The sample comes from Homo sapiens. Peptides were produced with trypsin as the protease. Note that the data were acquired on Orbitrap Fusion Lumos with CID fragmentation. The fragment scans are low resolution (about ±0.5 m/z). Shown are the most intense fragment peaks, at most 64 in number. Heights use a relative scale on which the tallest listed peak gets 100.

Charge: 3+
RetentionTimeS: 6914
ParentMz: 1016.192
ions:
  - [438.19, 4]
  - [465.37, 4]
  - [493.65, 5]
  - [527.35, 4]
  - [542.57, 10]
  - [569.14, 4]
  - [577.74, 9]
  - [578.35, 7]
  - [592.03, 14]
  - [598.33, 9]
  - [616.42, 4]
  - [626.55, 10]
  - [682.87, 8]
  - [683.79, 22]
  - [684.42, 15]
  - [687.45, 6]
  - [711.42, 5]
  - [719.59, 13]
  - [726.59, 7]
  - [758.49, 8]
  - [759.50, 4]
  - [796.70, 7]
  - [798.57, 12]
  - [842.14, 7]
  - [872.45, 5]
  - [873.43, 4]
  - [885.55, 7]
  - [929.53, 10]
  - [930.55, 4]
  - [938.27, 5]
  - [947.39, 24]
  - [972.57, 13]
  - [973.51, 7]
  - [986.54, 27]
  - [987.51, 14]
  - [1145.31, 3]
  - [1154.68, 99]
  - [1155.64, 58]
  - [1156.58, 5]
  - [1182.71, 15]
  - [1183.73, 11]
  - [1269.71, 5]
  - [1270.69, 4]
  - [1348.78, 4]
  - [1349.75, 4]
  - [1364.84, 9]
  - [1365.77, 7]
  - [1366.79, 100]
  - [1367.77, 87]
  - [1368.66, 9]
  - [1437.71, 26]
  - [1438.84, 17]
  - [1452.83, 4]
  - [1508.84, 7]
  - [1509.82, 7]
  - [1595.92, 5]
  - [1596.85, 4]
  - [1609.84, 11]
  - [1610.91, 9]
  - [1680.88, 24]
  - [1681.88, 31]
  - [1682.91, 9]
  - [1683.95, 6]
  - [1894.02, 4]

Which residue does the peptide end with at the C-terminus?
It is arginine (R).

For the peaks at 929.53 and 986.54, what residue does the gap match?
Between the peaks lies a gap of 57.01, matching glycine (G), for which the residue mass is 57.02.

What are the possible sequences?
(tmt)-PGTMAAGGGGPAPLSSAAPSPLSSSLGTAGHR (confidence 0.99)

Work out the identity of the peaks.
* 598.33 = y6
* 711.42 = y7
* 885.55 = y9
* 972.57 = y10
* 1182.71 = y12
* 592.03 = y12²⁺
* 1269.71 = y13
* 1366.79 = y14
* 683.79 = y14²⁺
* 1437.71 = y15
* 719.59 = y15²⁺
* 1508.84 = y16
* 1595.92 = y17
* 842.14 = y18²⁺
* 947.39 = y20²⁺
* 1145.31 = y26²⁺
* 616.42 = b4
* 687.45 = b5
* 758.49 = b6
* 872.45 = b8
* 929.53 = b9
* 986.54 = b10
* 542.57 = b11²⁺
* 1154.68 = b12
* 1364.84 = b14
* 1609.84 = b17
* 1680.88 = b18
* 1348.78 = y14-H2O
* 796.70 = b17-H2O²⁺
* 626.55 = b13²⁺ or y13-H2O²⁺
* 798.57 = y8 or y17²⁺
* 759.50 = b6 iso1
* 930.55 = b9 iso1
* 973.51 = y10 iso1
* 987.51 = b10 iso1
* 1155.64 = b12 iso1
* 1183.73 = y12 iso1
* 1270.69 = y13 iso1
* 1365.77 = b14 iso1
* 1367.77 = y14 iso1
* 1438.84 = y15 iso1
* 1509.82 = y16 iso1
* 1596.85 = y17 iso1
* 1610.91 = b17 iso1
* 1681.88 = b18 iso1